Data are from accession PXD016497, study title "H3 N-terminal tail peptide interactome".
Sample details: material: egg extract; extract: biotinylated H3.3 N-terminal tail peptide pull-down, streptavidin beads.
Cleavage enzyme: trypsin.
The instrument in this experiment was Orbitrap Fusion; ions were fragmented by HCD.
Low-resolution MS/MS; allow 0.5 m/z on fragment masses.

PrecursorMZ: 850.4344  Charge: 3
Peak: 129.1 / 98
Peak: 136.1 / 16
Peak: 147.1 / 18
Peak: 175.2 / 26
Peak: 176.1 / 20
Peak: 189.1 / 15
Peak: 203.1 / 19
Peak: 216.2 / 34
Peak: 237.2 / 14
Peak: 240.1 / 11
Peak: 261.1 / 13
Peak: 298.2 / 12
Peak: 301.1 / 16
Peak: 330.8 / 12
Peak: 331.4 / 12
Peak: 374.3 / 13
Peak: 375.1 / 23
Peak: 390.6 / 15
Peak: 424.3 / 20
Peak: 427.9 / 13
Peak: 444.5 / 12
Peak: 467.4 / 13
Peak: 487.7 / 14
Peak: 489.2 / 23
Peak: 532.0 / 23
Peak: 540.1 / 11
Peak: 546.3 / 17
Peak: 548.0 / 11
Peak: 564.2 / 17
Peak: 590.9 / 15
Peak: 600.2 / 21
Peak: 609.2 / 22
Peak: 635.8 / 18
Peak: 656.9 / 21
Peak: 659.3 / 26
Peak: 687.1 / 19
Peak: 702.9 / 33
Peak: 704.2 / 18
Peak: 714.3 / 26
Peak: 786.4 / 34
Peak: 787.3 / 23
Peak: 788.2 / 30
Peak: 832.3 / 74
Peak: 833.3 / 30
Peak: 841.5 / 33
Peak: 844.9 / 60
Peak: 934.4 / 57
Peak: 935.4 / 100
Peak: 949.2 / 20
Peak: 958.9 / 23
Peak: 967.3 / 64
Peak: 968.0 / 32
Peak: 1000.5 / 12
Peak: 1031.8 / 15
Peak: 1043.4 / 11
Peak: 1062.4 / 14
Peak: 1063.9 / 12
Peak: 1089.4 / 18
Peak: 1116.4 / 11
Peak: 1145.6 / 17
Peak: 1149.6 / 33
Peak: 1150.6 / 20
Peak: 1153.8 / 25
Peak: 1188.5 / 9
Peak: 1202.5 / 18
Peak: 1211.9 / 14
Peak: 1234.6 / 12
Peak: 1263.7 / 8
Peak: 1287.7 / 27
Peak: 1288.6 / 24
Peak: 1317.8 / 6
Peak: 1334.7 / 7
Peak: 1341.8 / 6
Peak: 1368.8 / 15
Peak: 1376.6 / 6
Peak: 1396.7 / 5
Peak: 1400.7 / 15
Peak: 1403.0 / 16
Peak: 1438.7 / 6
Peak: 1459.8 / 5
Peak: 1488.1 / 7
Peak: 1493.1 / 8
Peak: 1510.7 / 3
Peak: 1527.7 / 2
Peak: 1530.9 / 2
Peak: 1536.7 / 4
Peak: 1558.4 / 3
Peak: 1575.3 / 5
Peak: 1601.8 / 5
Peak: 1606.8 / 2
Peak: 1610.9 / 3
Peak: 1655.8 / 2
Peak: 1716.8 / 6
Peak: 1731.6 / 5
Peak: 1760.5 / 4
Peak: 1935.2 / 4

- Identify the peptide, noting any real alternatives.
  * STNGEKPLSSSGAALSKPGNLEYNK, probability 0.99

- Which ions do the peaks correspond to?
  y1-18 (129.1), immonium Y (136.1), y1 (147.1), b2 (189.1), y2 (261.1), y3 (424.3), b5 (489.2), y9^2 (532.0), y16^3 (546.3), b12-18^2 (564.2), b19^3 (590.9), b13^2 (609.2), b14-17^2 or b14-18^2 (635.8), y13^2 (702.9), b7 (714.3), y23^3 (788.2), y8 (934.4), y19^2 (967.3), y9 (1062.4), b22^2 (1063.9), y10 (1149.6), y10+i (1150.6), b24^2 (1202.5), b14 (1287.7), b14+i (1288.6), b15 (1400.7), a16 (1459.8), y15-18 (1530.9)